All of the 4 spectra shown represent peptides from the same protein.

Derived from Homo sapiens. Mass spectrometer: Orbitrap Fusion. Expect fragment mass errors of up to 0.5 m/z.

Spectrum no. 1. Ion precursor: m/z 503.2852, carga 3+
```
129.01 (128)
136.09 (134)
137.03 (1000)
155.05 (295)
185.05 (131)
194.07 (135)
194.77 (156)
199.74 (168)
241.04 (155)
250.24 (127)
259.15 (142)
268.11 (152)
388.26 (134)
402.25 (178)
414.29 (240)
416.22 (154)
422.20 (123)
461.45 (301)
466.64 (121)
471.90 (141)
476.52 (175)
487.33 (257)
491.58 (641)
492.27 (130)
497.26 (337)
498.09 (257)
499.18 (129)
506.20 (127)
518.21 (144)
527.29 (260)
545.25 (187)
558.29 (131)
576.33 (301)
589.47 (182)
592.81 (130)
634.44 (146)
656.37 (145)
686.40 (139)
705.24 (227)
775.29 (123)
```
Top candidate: R(+10.01)K(+8.01)LEEEEDGK(+8.01)LK(+8.01)
P(correct): 0.99
What each peak is:
ion	m/z
y1-H2O	137.03
p-H2O+++	497.26
y5	576.33
y4	461.45
y1	155.05
b4-H2O	527.29
y6	705.24
b4	545.25
b6++	402.25
b3	416.22
y2	268.11
a3	388.26
y5-H2O	558.29
b7++	466.64

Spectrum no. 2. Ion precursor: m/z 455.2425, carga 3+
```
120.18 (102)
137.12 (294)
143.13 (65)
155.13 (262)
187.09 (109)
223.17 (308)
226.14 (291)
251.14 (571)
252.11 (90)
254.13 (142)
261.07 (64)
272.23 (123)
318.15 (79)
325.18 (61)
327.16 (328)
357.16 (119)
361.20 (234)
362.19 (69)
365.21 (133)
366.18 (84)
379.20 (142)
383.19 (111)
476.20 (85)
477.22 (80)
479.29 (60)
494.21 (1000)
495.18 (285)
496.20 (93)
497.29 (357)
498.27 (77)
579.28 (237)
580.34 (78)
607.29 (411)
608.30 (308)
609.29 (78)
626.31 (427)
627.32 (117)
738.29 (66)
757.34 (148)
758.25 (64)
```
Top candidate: HLQDLMEGLTAK(+8.01)
P(correct): 0.99
What each peak is:
ion	m/z
b4	494.21
b2	251.14
y6	626.31
b5	607.29
y5	497.29
y3	327.16
a2	223.17
y1-H2O	137.12
y2	226.14
b4 isotope	495.18
y1	155.13
a5	579.28
y7	757.34
b3 or y7++	379.20
y6 isotope	627.32
b4-H2O	476.20
y5 isotope	498.27
b6	738.29
y7 isotope	758.25
y5-H2O	479.29

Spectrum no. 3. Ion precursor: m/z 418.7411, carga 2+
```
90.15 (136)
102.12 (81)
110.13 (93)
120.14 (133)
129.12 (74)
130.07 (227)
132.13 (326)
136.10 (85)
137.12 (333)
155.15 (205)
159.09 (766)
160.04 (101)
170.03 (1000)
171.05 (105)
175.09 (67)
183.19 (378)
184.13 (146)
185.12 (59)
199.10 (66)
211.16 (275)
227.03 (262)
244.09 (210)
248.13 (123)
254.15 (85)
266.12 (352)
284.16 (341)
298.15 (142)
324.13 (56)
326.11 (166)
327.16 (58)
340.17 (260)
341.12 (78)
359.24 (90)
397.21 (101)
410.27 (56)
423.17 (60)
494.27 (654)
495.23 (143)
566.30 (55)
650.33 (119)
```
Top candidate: WGVPIEK(+8.01)
P(correct): 0.99
What each peak is:
ion	m/z
y4	494.27
y2-H2O	266.12
y2	284.16
y1-H2O	137.12
b2	244.09
y1	155.15
y4 isotope	495.23
y6	650.33
y3	397.21
b4-NH3	423.17

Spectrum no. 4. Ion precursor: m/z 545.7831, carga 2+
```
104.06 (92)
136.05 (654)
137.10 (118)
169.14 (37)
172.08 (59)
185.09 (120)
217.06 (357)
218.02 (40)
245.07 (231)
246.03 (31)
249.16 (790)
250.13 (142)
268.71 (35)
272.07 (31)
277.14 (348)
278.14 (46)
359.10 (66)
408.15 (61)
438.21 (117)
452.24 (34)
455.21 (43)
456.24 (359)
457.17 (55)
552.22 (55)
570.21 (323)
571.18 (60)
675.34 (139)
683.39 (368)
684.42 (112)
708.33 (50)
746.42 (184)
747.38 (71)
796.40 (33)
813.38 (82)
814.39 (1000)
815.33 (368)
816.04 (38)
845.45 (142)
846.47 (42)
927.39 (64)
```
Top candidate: YIMLNPSSR(+10.01)
P(correct): 0.99
What each peak is:
ion	m/z
y7	814.39
a2	249.16
y7 isotope	815.33
y6	683.39
y4	456.24
b2	277.14
y5	570.21
y1	185.09
y4-H2O	438.21
y6 isotope	684.42
imm(M)	104.06
y3	359.10
y8	927.39
b3	408.15
y5 isotope	571.18
y4 isotope	457.17
y5-H2O	552.22
y8-H2O++	455.21
y7-H2O	796.40
y2	272.07

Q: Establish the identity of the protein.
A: DNA topoisomerase 1 (TOP1, P11387).

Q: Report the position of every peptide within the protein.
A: RKLEEEEDGKLK (163-174), YIMLNPSSR (426-434), HLQDLMEGLTAK (576-587), WGVPIEK (736-742).

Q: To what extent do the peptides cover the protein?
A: Coverage = 40/765 residues = 5%.